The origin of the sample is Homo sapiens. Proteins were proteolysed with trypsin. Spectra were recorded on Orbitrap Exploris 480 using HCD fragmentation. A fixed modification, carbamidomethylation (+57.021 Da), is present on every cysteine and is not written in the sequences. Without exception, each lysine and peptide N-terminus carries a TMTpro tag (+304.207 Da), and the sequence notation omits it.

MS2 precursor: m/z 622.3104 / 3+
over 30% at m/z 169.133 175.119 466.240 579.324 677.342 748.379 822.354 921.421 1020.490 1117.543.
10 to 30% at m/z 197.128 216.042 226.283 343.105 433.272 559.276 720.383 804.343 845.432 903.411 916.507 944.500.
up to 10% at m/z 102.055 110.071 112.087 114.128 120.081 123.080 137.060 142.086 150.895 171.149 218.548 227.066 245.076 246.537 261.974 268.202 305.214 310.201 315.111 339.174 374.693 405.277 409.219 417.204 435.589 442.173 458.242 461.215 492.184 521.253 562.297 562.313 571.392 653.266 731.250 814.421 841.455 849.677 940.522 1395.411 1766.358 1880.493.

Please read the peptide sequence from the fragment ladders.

Neutral precursor mass: 1863.909 Da, from m/z 622.3104 at charge 3+.

Beginning at water plus a proton (19.018), read the y ions from the C-terminus:
y1 175.119: +156.101 = R
y3 409.219: +234.100 = a mass that would fit A + Y, or F + S, or H + P
y4 466.240: +57.021 = G
y5 579.324: +113.084 = L/I
y6 822.354: +243.030 = Y(+79.97)
y7 921.421: +99.067 = V
y8 1020.490: +99.069 = V
y9 1117.543: +97.053 = P
Whole peptide (MH+) minus the last y ion: 747.37 = a gap, not read here

b fragments, read from the N-terminus, starting with one proton (1.007):
b1 433.272: +432.265 = Q with the terminal +304.21
b2 562.313: +129.041 = E
b3 677.342: +115.029 = D
b4 748.379: +71.037 = A
b5 845.432: +97.053 = P
b6 944.500: +99.068 = V

What the steps support is QEDAPVVY(ph)LG(234.100 Da)R; they leave the rest open. L stands for leucine or isoleucine, which have the same mass.

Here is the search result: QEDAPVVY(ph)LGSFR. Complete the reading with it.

The gap of 234.100 is SF, calculated 234.100.
Calculated mass 1863.909 Da; observed 1863.909 Da.

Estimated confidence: 99%
Peaks accounted for: 748.379 -> b4, 921.421 -> y7, 677.342 -> b3, 822.354 -> y6, 169.133 -> int. PV-CO, 466.240 -> y4, 1020.490 -> y8, 579.324 -> y5, 175.119 -> y1, 1117.543 -> y9, 433.272 -> b1, 197.128 -> int. PV, 944.500 -> b6, 216.042 -> immonium Y(ph), 559.276 -> y9++, 343.105 -> int. VY(ph), 720.383 -> a4, 804.343 -> y6-H2O, 903.411 -> y7-H2O, 845.432 -> b5, 916.507 -> a6, 562.297 -> y5-NH3, 409.219 -> y3, 102.055 -> immonium E, 245.076 -> int. ED, 562.313 -> b2, 120.081 -> immonium F, 227.066 -> int. ED-H2O, 112.087 -> immonium R-NH3, 315.111 -> int. VY(ph)-CO, 442.173 -> int. VVY(ph), 305.214 -> whole tag, 405.277 -> a1, 461.215 -> y7++